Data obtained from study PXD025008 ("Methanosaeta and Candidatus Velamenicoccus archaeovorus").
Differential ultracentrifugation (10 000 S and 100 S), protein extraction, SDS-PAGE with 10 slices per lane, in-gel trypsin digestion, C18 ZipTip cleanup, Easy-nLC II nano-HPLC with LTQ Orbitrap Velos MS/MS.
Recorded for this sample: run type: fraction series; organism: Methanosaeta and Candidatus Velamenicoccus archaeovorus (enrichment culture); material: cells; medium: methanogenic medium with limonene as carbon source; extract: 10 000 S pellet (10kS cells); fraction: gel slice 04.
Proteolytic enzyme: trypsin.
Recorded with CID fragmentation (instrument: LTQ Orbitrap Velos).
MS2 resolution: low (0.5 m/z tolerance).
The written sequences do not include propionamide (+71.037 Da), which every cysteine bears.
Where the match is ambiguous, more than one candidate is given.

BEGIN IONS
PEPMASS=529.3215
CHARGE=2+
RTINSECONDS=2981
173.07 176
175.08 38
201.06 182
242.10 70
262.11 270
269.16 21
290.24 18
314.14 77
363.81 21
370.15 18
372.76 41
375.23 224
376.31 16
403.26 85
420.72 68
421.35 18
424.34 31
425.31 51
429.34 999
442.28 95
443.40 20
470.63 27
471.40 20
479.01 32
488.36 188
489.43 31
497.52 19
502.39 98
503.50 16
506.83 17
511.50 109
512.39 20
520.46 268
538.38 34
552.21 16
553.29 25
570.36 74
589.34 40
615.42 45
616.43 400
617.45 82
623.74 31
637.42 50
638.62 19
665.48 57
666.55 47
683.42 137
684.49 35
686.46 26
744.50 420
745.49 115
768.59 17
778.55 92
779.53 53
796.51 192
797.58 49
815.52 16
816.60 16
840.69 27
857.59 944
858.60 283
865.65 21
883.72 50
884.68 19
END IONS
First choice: TVLQQLISR
Estimated confidence: near certain
Theoretical neutral mass: 1056.6291 Da
Intensity explained: 83%
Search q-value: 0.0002
Measured neutral mass: 1056.628 Da
Fragment ions:
y1 +R 175.08
y2 +S 262.11
y3 +I 375.23
y4 +L 488.36
y5 +Q 616.43
y6 +Q 744.50
y6++ 372.76
y7 +L 857.59
y7++ 429.34
y8++ +V 479.01
b2 +TV 201.06
b3 +L 314.14
b4 +Q 442.28
b5 +Q 570.36
b6 +L 683.42
b7 +I 796.51
b4-H2O 424.34
b4-NH3 425.31
b5-NH3 553.29
b6-H2O 665.48
b7-H2O 778.55
b8-H2O 865.65
a2 173.07
prec-H2O++ 520.46
y3 M+1 376.31
b4 M+1 443.40
y4 M+1 489.43
y5 M+1 617.45
b6 M+1 684.49
y6 M+1 745.49
b7 M+1 797.58
y7 M+1 858.60